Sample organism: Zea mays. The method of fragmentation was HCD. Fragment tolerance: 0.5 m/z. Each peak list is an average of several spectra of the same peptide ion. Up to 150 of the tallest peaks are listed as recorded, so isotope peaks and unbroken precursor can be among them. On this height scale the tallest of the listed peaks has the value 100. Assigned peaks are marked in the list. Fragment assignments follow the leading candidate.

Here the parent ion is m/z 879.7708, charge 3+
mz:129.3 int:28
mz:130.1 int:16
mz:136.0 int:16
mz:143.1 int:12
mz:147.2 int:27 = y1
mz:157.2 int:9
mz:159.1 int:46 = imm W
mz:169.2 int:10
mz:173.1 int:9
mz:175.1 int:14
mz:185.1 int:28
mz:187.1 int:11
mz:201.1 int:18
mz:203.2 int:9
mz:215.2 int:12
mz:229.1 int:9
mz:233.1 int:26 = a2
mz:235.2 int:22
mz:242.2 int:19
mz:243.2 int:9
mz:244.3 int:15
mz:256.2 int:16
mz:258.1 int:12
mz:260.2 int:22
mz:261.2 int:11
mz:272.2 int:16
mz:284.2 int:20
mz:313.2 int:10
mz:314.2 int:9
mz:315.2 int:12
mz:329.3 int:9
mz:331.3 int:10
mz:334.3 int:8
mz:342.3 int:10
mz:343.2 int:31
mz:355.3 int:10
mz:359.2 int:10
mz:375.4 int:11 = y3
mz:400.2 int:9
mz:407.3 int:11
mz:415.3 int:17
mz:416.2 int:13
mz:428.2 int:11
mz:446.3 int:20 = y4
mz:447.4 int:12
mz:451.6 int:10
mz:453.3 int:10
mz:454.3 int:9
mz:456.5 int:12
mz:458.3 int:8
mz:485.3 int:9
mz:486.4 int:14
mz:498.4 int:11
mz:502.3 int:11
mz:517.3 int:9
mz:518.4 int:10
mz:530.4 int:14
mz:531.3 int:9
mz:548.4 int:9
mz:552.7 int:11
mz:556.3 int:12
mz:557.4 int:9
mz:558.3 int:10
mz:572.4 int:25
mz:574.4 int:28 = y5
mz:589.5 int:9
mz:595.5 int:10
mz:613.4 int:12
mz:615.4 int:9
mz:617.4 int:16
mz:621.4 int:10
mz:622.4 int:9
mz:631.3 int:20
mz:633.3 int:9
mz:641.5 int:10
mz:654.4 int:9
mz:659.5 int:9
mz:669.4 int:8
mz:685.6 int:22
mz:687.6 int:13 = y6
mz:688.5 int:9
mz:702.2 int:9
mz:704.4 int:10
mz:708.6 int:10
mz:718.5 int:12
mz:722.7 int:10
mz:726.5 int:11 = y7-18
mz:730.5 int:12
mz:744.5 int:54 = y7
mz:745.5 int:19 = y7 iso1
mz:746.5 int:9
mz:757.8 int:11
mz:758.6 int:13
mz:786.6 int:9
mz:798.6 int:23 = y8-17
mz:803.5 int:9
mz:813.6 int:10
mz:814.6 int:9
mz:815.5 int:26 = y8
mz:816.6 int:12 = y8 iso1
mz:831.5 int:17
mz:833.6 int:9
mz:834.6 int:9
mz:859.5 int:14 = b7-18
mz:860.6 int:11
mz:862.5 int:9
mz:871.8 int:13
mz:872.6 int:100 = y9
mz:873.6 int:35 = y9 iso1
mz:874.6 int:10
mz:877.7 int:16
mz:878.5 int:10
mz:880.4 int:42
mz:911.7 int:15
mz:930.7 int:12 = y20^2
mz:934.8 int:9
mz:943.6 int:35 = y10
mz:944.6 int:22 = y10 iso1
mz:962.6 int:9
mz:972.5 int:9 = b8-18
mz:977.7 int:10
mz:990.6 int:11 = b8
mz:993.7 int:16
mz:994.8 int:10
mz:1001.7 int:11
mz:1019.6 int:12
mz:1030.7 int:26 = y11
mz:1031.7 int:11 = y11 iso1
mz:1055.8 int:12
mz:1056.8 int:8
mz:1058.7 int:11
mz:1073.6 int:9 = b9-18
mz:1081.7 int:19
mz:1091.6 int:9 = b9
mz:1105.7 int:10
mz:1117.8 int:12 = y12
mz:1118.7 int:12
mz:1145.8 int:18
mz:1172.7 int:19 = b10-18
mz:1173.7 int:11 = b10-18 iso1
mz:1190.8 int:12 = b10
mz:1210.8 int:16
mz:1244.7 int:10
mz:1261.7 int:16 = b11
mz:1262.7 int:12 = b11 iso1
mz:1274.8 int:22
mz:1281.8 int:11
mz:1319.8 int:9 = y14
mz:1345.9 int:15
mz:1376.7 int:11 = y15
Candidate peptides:
1. EMPWPHVLTVAGSDSSAGAGIQADIK: very strong
Chemical formula: C115H181N31O38S
Bond coverage: 17 of 25
Order not shown by the fragments: E1-H6, V7-L8, S13-D14, D24-I25